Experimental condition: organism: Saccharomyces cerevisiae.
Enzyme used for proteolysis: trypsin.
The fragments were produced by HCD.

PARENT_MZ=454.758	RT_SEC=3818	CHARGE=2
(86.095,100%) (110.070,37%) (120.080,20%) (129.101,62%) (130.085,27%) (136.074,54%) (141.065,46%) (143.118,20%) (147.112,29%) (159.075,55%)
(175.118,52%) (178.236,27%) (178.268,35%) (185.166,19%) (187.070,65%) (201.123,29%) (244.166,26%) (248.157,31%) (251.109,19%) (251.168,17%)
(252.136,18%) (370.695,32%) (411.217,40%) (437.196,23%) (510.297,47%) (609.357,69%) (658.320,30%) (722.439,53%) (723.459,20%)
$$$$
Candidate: GEIVVYTK
Posterior probability: 99%
Mods: none
Molecular formula: C42H69N9O13
Intensity explained: 53%
Backbone bonds with an ion: 5 of 7
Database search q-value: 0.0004
Neutral mass: 907.501 Da
Ion assignments: y1 = 147.112 | y2 = 248.157 | y3 = 411.217 | y5 = 609.357 | y6 = 722.439 | b2 = 187.070 | y1-H2O = 129.101 | y1-NH3 = 130.085 | a2 = 159.075 | immonium L/I = 86.095 | immonium Y = 136.074